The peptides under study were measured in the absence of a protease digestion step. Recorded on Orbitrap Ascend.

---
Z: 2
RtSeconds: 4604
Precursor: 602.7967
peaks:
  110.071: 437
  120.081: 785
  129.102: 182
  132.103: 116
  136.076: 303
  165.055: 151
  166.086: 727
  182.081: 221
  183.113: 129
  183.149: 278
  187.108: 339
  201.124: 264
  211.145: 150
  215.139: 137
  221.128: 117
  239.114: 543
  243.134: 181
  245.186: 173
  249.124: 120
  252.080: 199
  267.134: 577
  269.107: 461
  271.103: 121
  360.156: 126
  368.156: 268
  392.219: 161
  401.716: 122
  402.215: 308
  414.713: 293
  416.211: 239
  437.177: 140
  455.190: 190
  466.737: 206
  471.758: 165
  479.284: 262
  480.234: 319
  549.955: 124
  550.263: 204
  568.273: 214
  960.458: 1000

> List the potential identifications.
THESLQLETF
Probability correct: 99%
Next best: none in contention

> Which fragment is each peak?
110.071 -> immonium H, 120.081 -> immonium F, 166.086 -> y1, 239.114 -> b2, 249.124 -> y2-H2O, 267.134 -> y2, 368.156 -> b3, 437.177 -> b4-H2O, 455.190 -> b4, 550.263 -> b5-H2O, 568.273 -> b5

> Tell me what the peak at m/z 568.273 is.
Peak m/z 568.273 -> b5: the first 5 residues (THESL), charge 1+.

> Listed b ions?
b2, b3, b4 and b5.

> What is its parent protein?
Dedicator of cytokinesis protein 5 (DOCK5, Q9H7D0), residues 1055 to 1064.